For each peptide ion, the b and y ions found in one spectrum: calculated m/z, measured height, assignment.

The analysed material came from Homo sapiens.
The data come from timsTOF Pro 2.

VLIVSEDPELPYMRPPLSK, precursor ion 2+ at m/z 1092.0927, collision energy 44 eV
    <326.244, 999> "b3"
    <1201.676, 896> "y10"
    <541.334, 764> "y5"
    <756.414, 720> "b7"
    <1088.592, 617> "y9"
    <1671.841, 617> "y14"
    <1095.593, 411> "b10"
    <1427.771, 279> "y12"

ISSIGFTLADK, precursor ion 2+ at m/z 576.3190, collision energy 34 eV
    <751.398, 999> "y7"
    <446.261, 758> "y4"
    <864.483, 567> "y8"
    <547.309, 539> "y5"
    <333.177, 517> "y3"
    <262.140, 468> "y2"
    <694.377, 390> "y6"
    <951.515, 361> "y9"
    <1038.547, 227> "y10"
    <706.377, 71> "b7"

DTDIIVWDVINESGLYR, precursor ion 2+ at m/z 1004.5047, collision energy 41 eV
    <332.109, 999> "b3"
    <445.193, 726> "b4"
    <558.277, 613> "b5"
    <595.320, 494> "y5"
    <724.362, 488> "y6"
    <1450.733, 397> "y12"
    <951.489, 352> "y8"
    <1050.558, 340> "y9"
    <1351.664, 324> "y11"
    <657.345, 267> "b6"
    <1165.585, 267> "y10"
    <838.405, 255> "y7"
    <843.425, 204> "b7"
    <451.266, 136> "y3"
    <1170.604, 131> "b10"
    <958.452, 119> "b8"
    <1057.520, 114> "b9"
    <508.288, 108> "y4"
    <1563.817, 57> "y13"

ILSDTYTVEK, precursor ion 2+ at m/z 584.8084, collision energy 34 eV
    <476.271, 999> "y4"
    <942.441, 944> "y8"
    <276.155, 806> "y2"
    <639.335, 614> "y5"
    <740.383, 394> "y6"
    <855.409, 312> "y7"
    <1055.526, 101> "y9"

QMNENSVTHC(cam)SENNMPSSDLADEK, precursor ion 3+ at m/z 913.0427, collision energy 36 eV
    <888.840, 999> "b15^2+"
    <1117.968, 882> "y20^2+"
    <1060.947, 834> "y19^2+"
    <1092.488, 699> "y10"
    <961.447, 689> "y9"
    <864.395, 621> "y8"
    <481.227, 427> "y9^2+"
    <766.299, 398> "b13^2+"
    <1239.511, 340> "y22^2+"
    <777.362, 301> "y7"
    <904.383, 97> "b8"

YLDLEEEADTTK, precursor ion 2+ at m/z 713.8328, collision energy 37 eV
    <392.182, 999> "b3"
    <1150.511, 670> "y10"
    <349.208, 658> "y3"
    <664.315, 474> "y6"
    <1263.595, 468> "y11"
    <922.400, 405> "y8"
    <634.308, 386> "b5"
    <277.155, 379> "b2"
    <535.272, 354> "y5"
    <464.235, 348> "y4"
    <505.266, 341> "b4"
    <1035.484, 335> "y9"
    <793.357, 297> "y7"

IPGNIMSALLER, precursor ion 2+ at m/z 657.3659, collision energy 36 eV
    <268.166, 999> "b3"
    <819.439, 826> "y7"
    <495.293, 796> "b5"
    <601.367, 639> "y5"
    <382.208, 563> "b4"
    <417.246, 443> "y3"
    <1200.641, 436> "y11"
    <626.333, 406> "b6"
    <1103.588, 398> "y10"
    <688.399, 338> "y6"
    <713.365, 315> "b7"
    <784.402, 308> "b8"
    <1046.566, 233> "y9"
    <932.523, 165> "y8"

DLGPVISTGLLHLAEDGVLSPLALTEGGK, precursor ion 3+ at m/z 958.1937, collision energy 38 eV
    <443.256, 999> "y9^2+"
    <894.481, 845> "b18^2+"
    <788.451, 772> "y8"
    <951.023, 617> "b19^2+"
    <1096.102, 609> "y22^2+"
    <835.454, 601> "y17^2+"
    <1356.737, 593> "y14"
    <994.539, 520> "b20^2+"
    <390.198, 512> "y4"
    <972.536, 512> "y10"
    <482.261, 495> "b5"
    <844.946, 447> "b17^2+"
    <604.330, 414> "y6"
    <491.246, 398> "y5"
    <953.530, 382> "b10"
    <1139.618, 382> "y23^2+"
    <675.367, 374> "y7"
    <1085.620, 366> "y11"
    <595.345, 317> "b6"
    <885.504, 276> "y9"
    <1196.160, 227> "y24^2+"
    <1294.221, 195> "y26^2+"
    <1485.780, 195> "y15"
    <783.425, 73> "b8"

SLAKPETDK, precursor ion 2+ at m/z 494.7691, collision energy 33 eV
    <262.140, 999> "y2"
    <492.230, 813> "y4"
    <717.378, 559> "y6"
    <363.187, 358> "y3"
    <589.283, 343> "y5"
    <901.499, 328> "y8"
    <788.415, 261> "y7"

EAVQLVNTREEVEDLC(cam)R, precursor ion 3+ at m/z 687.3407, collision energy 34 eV
    <816.904, 999> "y13^2+"
    <760.362, 850> "y12^2+"
    <930.468, 735> "y15^2+"
    <563.261, 719> "y4"
    <1049.457, 719> "y8"
    <282.134, 619> "y4^2+"
    <880.933, 570> "y14^2+"
    <791.372, 537> "y6"
    <541.298, 528> "b5"
    <448.234, 520> "y3"
    <710.828, 495> "y11^2+"
    <335.150, 438> "y2"
    <640.366, 413> "b6"
    <806.894, 396> "b14^2+"
    <603.283, 314> "y9^2+"
    <428.214, 264> "b4"
    <692.303, 198> "y5"
    <920.414, 116> "y7"
    <653.806, 74> "y10^2+"

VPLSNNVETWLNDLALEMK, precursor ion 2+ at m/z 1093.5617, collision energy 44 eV
    <724.399, 999> "b7"
    <1253.652, 891> "b11"
    <1595.806, 722> "b14"
    <520.280, 120> "y4"
    <1462.725, 108> "y12"

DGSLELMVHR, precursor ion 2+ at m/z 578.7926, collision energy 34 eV
    <312.178, 999> "y2"
    <260.088, 740> "b3"
    <784.413, 506> "y6"
    <655.371, 487> "y5"
    <897.497, 487> "y7"
    <542.287, 364> "y4"
    <984.530, 302> "y8"
    <502.214, 296> "b5"
    <411.246, 228> "y3"
    <615.298, 154> "b6"